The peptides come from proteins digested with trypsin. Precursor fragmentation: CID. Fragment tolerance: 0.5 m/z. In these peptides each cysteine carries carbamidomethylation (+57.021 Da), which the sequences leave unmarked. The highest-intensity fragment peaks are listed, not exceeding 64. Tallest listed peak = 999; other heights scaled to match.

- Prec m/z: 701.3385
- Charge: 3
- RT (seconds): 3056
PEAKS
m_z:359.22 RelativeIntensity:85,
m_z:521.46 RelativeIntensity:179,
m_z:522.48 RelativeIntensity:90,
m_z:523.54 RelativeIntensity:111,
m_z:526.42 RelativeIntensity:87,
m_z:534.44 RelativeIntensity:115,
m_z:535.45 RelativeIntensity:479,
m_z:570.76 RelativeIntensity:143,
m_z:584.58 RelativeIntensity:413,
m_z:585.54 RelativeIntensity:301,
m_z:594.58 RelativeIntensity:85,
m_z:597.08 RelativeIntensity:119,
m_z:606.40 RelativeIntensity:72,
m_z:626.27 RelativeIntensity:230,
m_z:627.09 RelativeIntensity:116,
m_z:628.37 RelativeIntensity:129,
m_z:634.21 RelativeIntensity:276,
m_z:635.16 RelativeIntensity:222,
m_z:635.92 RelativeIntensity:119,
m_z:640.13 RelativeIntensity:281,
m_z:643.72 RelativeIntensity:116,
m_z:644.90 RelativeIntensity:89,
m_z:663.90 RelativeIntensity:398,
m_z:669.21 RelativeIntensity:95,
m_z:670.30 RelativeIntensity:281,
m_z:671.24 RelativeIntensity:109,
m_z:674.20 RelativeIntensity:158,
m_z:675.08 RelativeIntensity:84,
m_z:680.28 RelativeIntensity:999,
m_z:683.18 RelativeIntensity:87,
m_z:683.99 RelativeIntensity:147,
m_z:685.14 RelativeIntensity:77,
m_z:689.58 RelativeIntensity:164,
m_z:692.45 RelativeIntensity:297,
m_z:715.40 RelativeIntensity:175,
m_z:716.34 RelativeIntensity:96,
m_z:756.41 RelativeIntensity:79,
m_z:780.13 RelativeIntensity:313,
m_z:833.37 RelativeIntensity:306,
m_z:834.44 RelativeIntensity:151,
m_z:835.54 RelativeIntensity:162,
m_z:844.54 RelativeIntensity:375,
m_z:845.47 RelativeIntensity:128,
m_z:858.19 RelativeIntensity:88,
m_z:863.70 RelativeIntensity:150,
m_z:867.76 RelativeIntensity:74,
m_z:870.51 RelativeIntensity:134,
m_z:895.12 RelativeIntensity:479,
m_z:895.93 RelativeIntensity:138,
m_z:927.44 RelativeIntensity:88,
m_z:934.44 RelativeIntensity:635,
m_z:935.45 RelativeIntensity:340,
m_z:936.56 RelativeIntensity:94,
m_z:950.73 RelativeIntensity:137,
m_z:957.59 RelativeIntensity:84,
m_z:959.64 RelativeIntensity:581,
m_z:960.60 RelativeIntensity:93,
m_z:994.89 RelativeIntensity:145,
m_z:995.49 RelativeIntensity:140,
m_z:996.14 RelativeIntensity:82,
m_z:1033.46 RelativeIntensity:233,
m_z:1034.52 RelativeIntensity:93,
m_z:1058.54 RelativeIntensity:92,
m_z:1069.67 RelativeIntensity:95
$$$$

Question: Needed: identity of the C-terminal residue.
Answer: Arginine, R.

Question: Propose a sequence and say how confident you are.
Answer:
1) IAETEKYPHVTYFM[Oxidation]SGGR: very strong

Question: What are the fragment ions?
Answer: y4-NH3 (359.22) | b9(2+) (535.45) | b10(2+) (584.58) | y17(3+) (663.90) | y6 (670.30) | y6 iso1 (671.24) | y13(2+) (780.13) | y7 (833.37) | y7 iso1 (834.44) | b7 or y14-H2O(2+) (835.54) | y14(2+) (844.54) | y15(2+) (895.12) | y8 (934.44) | y8 iso1 (935.45) | y16(2+) (959.64) | y17(2+) (994.89) | y9 (1033.46) | y9 iso1 (1034.52)

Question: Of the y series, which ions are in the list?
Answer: y6, y7, y8, y9, y13, y14, y15, y16 and y17.

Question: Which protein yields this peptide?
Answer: 2,3-bisphosphoglycerate-independent phosphoglycerate mutase (gpmI, P64269), residues 325 to 342.

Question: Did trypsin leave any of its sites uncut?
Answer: The count is 1, after K6.

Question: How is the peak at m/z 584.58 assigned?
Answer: The ion observed at m/z 584.58 is b10(2+). It represents the first 10 residues (IAETEKYPHV), charge 2+.